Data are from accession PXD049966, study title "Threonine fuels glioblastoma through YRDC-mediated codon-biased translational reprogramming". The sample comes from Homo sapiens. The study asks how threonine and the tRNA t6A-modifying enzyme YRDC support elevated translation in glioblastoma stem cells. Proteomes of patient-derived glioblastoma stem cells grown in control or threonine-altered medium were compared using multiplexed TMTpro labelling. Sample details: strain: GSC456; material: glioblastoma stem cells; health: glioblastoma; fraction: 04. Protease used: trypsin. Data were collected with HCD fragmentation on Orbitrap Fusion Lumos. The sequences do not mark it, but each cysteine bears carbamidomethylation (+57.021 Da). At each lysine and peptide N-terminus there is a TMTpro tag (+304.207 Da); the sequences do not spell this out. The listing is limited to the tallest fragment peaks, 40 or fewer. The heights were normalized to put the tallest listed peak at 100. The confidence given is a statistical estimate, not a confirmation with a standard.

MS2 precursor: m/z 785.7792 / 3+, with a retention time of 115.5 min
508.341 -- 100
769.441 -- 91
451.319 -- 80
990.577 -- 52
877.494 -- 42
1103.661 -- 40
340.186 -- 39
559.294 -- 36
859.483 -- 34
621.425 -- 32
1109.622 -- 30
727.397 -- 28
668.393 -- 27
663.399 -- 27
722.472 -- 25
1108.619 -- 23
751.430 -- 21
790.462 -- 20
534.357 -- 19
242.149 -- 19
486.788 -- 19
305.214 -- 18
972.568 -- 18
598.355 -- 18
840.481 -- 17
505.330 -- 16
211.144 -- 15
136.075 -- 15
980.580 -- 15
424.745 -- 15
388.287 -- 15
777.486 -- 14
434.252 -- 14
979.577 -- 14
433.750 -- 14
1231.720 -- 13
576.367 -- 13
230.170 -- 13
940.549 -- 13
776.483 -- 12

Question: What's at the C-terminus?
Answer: Lysine, written K.

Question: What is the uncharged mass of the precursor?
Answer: (m/z − 1.00728) × 3 = 2354.316 Da.

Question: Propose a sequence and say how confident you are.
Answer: GLTVDSILQTDDATLGK (prob. 0.99)

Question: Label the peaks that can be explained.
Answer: 451.32 = y1, 508.34 = y2, 621.43 = y3, 722.47 = y4, 576.37 = b3, 790.46 = b5, 877.49 = b6, 990.58 = b7, 1103.66 = b8, 1231.72 = b9, 776.48 = y5-NH3, 859.48 = b6-H2O, 972.57 = b7-H2O, 242.15 = int(LQ), 305.21 = whole tag